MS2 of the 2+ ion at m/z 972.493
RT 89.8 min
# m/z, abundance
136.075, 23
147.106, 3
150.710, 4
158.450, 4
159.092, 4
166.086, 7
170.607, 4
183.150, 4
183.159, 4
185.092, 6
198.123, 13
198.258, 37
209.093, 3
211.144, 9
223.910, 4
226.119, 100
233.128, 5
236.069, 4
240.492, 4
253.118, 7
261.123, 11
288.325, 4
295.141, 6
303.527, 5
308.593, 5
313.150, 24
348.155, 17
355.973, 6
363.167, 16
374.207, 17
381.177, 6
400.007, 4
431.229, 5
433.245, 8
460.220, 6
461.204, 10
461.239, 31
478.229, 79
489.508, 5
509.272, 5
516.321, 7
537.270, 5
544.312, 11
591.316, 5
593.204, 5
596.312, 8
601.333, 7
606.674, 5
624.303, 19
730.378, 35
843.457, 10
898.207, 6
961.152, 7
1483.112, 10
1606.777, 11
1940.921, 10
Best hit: SPYLYPLYGLGELPQSF, probability 0.99
PTMs: none
Molecular formula: C95H134N18O26
Bond coverage: 9 of 16
From protein: Rab GDP dissociation inhibitor (G4VC25)
Organism: Schistosoma mansoni
Precursor neutral mass: 1942.971 Da
Termini: one end was not made by the enzyme
Residues whose order the peaks leave open: S1-P2, P6-E12
Fragment ions: 166.09 y1; 253.12 y2; 381.18 y3; 478.23 y4; 591.32 y5; 185.09 b2; 348.16 b3; 461.24 b4; 624.30 b5; 363.17 y3-H2O; 460.22 y4-H2O; 461.20 y4-NH3; 433.25 a4; 596.31 a5; 295.14 int. PQS-H2O; 313.15 int. PQS; 374.21 int. PYL; 431.23 int. PLYG; 537.27 int. PYLY; 544.31 int. PLYGL; 601.33 int. PLYGLG; 136.08 immonium Y

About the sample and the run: Organism(s): Schistosoma mansoni. Sample details: material: esophageal fragment; time: adult, 45 days after mouse infection. Cleavage enzyme: trypsin.